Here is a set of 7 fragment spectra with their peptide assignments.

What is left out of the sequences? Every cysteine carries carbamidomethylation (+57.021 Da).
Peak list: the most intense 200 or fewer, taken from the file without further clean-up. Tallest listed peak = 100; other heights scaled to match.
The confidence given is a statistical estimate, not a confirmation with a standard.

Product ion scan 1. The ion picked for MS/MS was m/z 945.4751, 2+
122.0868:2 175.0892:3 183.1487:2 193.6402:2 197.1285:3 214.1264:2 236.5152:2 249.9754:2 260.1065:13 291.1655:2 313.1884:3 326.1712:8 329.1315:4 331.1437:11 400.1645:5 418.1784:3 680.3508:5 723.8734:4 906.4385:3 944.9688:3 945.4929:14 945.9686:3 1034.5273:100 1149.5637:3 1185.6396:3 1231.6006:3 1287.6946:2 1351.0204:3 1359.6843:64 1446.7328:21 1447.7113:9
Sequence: AMGALSPLDPASYSRPEK
Estimated probability: 0.90
Other candidates: -
Modifications: none | Molecular formula: C82H132N22O27S | Precursor mass error: +0.2 ppm | Intensity explained: 76% | Protein's organism: Trichoplusia ni
Peaks accounted for: 1034.5273 y9 | 1359.6843 y12 | 1446.7328 y13 | 260.1065 b3 | 331.1437 b4 | 326.1712 int PLD | 680.3508 y12(2+) | 723.8734 y13(2+) | 1149.5637 y10 | 175.0892 a2

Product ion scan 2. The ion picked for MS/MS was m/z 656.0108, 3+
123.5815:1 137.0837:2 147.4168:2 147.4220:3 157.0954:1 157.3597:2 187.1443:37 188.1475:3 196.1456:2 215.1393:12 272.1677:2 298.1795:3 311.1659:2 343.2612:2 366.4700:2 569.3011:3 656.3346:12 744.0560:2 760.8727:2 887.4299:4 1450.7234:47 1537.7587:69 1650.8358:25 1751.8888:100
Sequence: TITISPSESGMTPVHRPR
Estimated probability: 0.90
Other candidates: -
Modifications: none | Molecular formula: C83H140N26O27S | Precursor mass error: +0.2 ppm | Intensity explained: 88% | Protein's organism: Trichoplusia ni
Peaks accounted for: 1751.8888 y16 | 1537.7587 y14 | 1450.7234 y13 | 187.1443 a2 | 1650.8358 y15 | 215.1393 b2 | 298.1795 b3-H2O | 569.3011 y10(2+) | 188.1475 a2 isotope | 760.8727 b15-H2O(2+)

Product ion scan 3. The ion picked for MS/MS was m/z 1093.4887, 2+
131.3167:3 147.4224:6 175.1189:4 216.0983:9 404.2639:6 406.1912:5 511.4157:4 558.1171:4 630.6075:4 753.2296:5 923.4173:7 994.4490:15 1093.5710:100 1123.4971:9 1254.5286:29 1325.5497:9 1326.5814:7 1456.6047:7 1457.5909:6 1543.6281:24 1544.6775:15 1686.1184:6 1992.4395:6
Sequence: SQLNSLSMAMEASSDDDTKR
Estimated probability: 0.99
Other candidates: -
Modifications: none | Molecular formula: C85H144N26O37S2 | Precursor mass error: +0.1 ppm | Intensity explained: 41% | Protein's organism: Trichoplusia ni
Peaks accounted for: 1254.5286 y11 | 1543.6281 y14 | 994.4490 y9 | 216.0983 b2 | 1123.4971 y10 | 1325.5497 y12 | 923.4173 y8 | 1456.6047 y13 | 404.2639 y3 | 175.1189 y1

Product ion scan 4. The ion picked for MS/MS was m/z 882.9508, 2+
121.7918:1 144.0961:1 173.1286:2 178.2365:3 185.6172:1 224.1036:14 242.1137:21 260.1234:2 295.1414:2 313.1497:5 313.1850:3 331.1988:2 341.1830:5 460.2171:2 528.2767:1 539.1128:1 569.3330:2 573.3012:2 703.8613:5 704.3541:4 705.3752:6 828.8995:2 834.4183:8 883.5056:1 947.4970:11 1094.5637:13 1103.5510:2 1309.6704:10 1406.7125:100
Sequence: GTTVPSQFIENAIMTR
Estimated probability: 0.90
Other candidates: -
Modifications: none | Molecular formula: C76H125N21O25S | Precursor mass error: -0.3 ppm | Intensity explained: 83% | Protein's organism: Trichoplusia ni
Peaks accounted for: 1406.7125 y12 | 242.1137 b3-H2O | 1094.5637 y9 | 947.4970 y8 | 1309.6704 y11 | 834.4183 y7 | 705.3752 y6 | 341.1830 b4-H2O | 703.8613 y12(2+) | 313.1497 int PSQ | 260.1234 b3 | 295.1414 int PSQ-H2O | 460.2171 int PSQF | 573.3012 int PSQFI

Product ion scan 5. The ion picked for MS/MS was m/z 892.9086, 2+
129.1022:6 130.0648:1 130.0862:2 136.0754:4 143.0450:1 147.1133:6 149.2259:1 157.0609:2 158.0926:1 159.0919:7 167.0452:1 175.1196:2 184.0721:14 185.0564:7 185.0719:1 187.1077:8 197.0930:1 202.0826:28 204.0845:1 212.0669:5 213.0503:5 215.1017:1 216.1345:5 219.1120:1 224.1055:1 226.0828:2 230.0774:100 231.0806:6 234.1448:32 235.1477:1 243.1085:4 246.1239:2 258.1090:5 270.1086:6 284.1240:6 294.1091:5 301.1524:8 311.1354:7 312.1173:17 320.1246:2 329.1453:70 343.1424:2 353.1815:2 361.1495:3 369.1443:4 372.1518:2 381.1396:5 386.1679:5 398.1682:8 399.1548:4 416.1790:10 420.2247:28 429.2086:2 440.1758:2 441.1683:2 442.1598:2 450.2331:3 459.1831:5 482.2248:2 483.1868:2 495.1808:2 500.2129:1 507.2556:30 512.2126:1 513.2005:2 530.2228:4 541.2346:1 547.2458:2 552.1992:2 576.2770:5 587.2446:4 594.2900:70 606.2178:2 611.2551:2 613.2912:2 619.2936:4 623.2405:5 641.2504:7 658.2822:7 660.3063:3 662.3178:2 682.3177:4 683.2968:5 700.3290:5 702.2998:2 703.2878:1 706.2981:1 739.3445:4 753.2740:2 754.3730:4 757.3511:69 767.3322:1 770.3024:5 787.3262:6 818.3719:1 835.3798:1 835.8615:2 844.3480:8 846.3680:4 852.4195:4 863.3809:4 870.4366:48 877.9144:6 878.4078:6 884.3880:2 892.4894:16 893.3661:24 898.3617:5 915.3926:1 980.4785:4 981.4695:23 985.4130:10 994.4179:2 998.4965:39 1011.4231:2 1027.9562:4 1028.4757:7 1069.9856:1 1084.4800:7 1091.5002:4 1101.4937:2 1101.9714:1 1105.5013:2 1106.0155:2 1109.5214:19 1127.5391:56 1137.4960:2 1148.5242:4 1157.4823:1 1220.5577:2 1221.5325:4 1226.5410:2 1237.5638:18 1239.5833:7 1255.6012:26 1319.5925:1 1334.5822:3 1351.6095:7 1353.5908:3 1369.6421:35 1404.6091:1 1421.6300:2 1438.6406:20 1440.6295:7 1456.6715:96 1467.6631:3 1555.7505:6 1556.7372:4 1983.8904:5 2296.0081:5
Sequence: NDVSNQEQLYSSWSK
Estimated probability: 0.99
Other candidates: -
Modifications: none | Molecular formula: C76H113N21O29 | Precursor mass error: +0.8 ppm | Intensity explained: 74% | Protein's organism: Trichoplusia ni
Peaks accounted for: 230.0774 b2 | 1456.6715 y12 | 329.1453 b3 | 594.2900 y5 | 757.3511 y6 | 1127.5391 y9 | 870.4366 y7 | 998.4965 y8 | 1369.6421 y11 | 234.1448 y2 | 507.2556 y4 | 420.2247 y3 | 202.0826 a2 | 1255.6012 y10 | 981.4695 y8-NH3 | 1109.5214 y9-H2O | 312.1173 b3-NH3 | 416.1790 b4 | 187.1077 int VS | 398.1682 b4-H2O | 301.1524 a3 | 311.1354 b3-H2O | 159.0919 immonium W | 641.2504 b6-NH3 | 1028.4757 b9 | 658.2822 b6 | 147.1133 y1 | 1555.7505 y13 | 129.1022 y1-H2O | 231.0806 b2 isotope | 787.3262 b7 | 386.1679 int QEQ | 258.1090 int QE | 216.1345 y2-H2O | 212.0669 b2-H2O | 213.0503 b2-NH3 | 459.1831 int SNQE | 576.2770 y5-H2O | 898.3617 b8-NH3 | 770.3024 b7-NH3 | 243.1085 int NQ | 530.2228 b5 | 399.1548 b4-NH3 | 980.4785 y8-H2O | 852.4195 y7-H2O | 136.0754 immonium Y | 619.2936 y10-H2O(2+) | 739.3445 y6-H2O | 361.1495 int SSW | 429.2086 int VSNQ | 343.1424 int SSW-H2O | 513.2005 b5-NH3 | 130.0862 y1-NH3 | 884.3880 p-NH3(2+) | 372.1518 int NQE | 500.2129 int NQEQ | 915.3926 b8 | 512.2126 b5-H2O | 235.1477 y2 isotope | 215.1017 int DV

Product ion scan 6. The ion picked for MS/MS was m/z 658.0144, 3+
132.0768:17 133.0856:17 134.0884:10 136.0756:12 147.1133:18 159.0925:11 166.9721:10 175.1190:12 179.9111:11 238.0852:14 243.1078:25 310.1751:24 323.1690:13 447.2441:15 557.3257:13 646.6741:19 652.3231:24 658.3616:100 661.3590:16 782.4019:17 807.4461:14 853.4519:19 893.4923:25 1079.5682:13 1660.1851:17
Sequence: NQVDHLTATVSHLFVYK
Estimated probability: 0.90
Other candidates: -
Modifications: none | Molecular formula: C90H138N24O26 | Precursor mass error: -0.0 ppm | Intensity explained: 36%
Peaks accounted for: 243.1078 b2 | 893.4923 y7 | 652.3231 b12(2+) | 310.1751 y2 | 147.1133 y1 | 782.4019 b14(2+) | 447.2441 y7(2+) | 1079.5682 b10 | 136.0756 immonium Y

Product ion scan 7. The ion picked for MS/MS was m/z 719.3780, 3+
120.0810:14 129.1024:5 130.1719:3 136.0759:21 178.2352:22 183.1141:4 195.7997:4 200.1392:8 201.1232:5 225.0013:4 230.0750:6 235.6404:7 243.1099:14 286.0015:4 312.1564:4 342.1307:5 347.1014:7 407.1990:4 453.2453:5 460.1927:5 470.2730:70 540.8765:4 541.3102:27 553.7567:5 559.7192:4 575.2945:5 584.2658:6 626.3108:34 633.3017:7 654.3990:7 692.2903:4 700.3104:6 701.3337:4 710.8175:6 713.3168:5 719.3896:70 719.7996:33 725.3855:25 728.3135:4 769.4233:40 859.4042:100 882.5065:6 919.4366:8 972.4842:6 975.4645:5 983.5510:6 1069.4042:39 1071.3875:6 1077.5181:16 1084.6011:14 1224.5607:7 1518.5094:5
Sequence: NQLSNTSDIVTTLDLAPPTR
Estimated probability: 0.90
Other candidates: -
Modifications: none | Molecular formula: C91H154N26O34 | Precursor mass error: +0.0 ppm | Intensity explained: 26%
Peaks accounted for: 470.2730 y4 | 769.4233 y7 | 541.3102 y5 | 243.1099 b2 | 1084.6011 y10 | 654.3990 y6 | 235.6404 y4(2+) | 882.5065 y8 | 983.5510 y9 | 453.2453 y4-NH3

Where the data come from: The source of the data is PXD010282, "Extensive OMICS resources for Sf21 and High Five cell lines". Species in the dataset: Spodoptera frugiperda and Trichoplusia ni. Protein cleavage by trypsin. Note that fragments of known charge are reported as if singly charged.